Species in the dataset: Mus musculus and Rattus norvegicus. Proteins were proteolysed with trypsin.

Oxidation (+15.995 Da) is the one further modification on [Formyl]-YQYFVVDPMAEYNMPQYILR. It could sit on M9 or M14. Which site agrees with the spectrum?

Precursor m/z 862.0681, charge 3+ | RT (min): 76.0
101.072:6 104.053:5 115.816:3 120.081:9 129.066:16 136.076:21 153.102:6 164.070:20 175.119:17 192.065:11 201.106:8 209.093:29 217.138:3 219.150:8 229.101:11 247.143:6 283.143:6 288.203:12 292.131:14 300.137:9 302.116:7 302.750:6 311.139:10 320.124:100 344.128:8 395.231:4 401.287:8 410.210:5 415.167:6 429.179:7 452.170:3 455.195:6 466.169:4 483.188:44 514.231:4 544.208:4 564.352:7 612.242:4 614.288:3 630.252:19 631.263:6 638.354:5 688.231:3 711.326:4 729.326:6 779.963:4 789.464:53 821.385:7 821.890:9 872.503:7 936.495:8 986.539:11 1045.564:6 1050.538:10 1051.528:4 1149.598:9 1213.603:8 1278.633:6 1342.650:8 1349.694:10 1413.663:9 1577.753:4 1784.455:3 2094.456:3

[Formyl]-YQYFVVDPMAEYNM[Oxidation]PQYILR, modified at M14. ion(s): y8 at 1050.538, y9 at 1213.603 and y11 at 1413.663 | fits: M14 | does not fit: M9.

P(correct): 0.90
Ion assignments:
ion	m/z
y1	175.119
y2	288.203
y3	401.287
y4	564.352
y6	789.464
y6++	395.231
y7	936.495
y8	1050.538
y9	1213.603
y10	1342.650
y11	1413.663
y13++	821.385
b1	192.065
b2	320.124
b3	483.188
b4	630.252
b5	729.326
y7-CH4SO	872.503
y8-CH4SO	986.539
y9-CH4SO	1149.598
b2-H2O	302.116
b3-NH3	466.169
b4-H2O	612.242
b5-H2O	711.326
a1	164.070
a2	292.131
a3	455.195
PM-CO internal	201.106
FV-CO internal	219.150
PM internal	229.101
FV internal	247.143
YF-CO internal	283.143
PMA internal	300.137
YF internal	311.139
DPM internal	344.128
YFV internal	410.210
DPMA internal	415.167
PMAE internal	429.179
immonium Q	101.072
immonium M	104.053
immonium F	120.081
immonium Y	136.076
y13++ M+1	821.890